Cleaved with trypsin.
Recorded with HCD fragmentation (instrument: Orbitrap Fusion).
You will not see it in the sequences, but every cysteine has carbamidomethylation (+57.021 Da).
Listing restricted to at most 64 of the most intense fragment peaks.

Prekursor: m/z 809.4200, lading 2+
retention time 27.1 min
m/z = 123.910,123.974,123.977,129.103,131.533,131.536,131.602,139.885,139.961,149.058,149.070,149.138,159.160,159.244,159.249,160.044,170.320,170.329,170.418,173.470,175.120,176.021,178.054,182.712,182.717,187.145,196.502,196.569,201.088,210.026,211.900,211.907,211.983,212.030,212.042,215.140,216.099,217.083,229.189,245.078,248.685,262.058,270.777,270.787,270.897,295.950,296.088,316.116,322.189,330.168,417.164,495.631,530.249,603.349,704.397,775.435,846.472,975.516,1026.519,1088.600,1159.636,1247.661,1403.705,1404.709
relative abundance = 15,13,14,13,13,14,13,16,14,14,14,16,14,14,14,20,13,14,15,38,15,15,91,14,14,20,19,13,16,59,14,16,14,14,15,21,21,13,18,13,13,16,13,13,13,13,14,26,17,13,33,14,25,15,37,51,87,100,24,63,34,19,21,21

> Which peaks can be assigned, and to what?
175.120 y_1 +R | 603.349 y_5 | 704.397 y_6 +T | 775.435 y_7 +A | 846.472 y_8 +A | 975.516 y_9 +E | 1088.600 y_10 +L | 1159.636 y_11 +A | 1403.705 y_13 +DE | 215.140 b_2 +IT | 330.168 b_3 +D | 530.249 b_5 +EA | 187.145 a_2 | 316.116 DEA internal | 417.164 TDEA internal | 1404.709 y_13 13C

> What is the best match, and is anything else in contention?
ITDEALEAATELSVR
Est. probability: 99%

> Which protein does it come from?
Chaperone protein ClpB (clpC, Q1Q1E8, Kuenenia stuttgartiensis), residues 371 to 385.

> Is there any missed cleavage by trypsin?
No missed sites.